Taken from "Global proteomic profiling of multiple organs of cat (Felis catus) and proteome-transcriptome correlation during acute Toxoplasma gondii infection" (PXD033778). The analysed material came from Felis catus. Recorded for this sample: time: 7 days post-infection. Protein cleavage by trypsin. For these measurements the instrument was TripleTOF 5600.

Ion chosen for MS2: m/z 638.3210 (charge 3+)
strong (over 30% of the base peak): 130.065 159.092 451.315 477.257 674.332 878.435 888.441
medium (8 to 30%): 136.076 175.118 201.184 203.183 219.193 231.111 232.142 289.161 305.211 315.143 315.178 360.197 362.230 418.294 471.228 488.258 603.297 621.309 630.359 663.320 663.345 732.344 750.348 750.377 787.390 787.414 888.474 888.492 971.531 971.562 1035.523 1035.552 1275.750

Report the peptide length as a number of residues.
13 residues long.

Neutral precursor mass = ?
Neutral mass: 1911.941 Da; formula: (m/z − 1.00728) × 3.

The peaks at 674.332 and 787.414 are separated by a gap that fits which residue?
Spacing 113.082 -> leucine or isoleucine (L/I), residue mass 113.084.

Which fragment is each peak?
477.26 b(2)
674.33 y(5)
159.09 Imm-W
878.44 b(5)
488.26 y(4)
787.41 y(6)
175.12 y(1)
362.23 b(1)
305.21 tag ion
360.20 y(3)
471.23 y(4)-NH3
1035.52 y(8)
663.35 b(3)
888.47 y(7)
232.14 y(2)
315.14 WQ internal
750.38 b(4)

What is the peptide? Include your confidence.
[+304.2054]-GDWSQFTLWQQGR (99%)

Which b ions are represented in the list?
b1, b2, b3, b4 and b5.

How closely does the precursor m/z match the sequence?
The computed m/z is 638.3251; the error is therefore -6.4 ppm.

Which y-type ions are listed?
y1, y2, y3, y4, y5, y6, y7 and y8.

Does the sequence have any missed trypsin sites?
Count: 0.